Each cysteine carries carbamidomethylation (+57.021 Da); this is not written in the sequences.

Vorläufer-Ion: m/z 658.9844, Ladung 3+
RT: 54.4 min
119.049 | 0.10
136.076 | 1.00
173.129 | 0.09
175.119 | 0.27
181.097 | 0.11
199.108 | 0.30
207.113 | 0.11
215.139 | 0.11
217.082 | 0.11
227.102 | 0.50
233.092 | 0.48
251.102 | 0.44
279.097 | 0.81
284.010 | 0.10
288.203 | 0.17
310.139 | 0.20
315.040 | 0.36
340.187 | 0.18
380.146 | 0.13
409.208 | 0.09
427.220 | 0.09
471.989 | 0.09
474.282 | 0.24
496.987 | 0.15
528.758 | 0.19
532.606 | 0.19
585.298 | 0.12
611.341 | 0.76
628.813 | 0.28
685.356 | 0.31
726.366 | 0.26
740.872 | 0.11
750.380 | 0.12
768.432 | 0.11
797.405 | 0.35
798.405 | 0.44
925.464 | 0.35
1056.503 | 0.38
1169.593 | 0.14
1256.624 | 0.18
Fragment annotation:
175.119  y1 +R
288.203  y2 +L
474.282  y3 +W
611.341  y4 +H
726.366  y5 +D
797.405  y6 +A
925.464  y7 +Q
1056.503  y8 +M
528.758  y8++
1169.593  y9 +L
585.298  y9++
1256.624  y10 +S
628.813  y10++
685.356  y11++ +L
798.405  y13++ +PE
532.606  y13+++
279.097  b2 +YD
380.146  b3 +T
740.872  y12-H2O++
251.102  a2
181.097  TP-H2O internal
199.108  TP internal
217.082  DT internal
227.102  PE internal
340.187  PEL internal
427.220  PELS internal
136.076  immonium Y
Peptide call: YDTPELSLMQADHWLR - confident
Error: +0.4 ppm | Explained intensity: 80% | Cleavages seen: 13 of 15 | Protein's organism: Homo sapiens

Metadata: Sample species: Homo sapiens. The fragmentation method was HCD.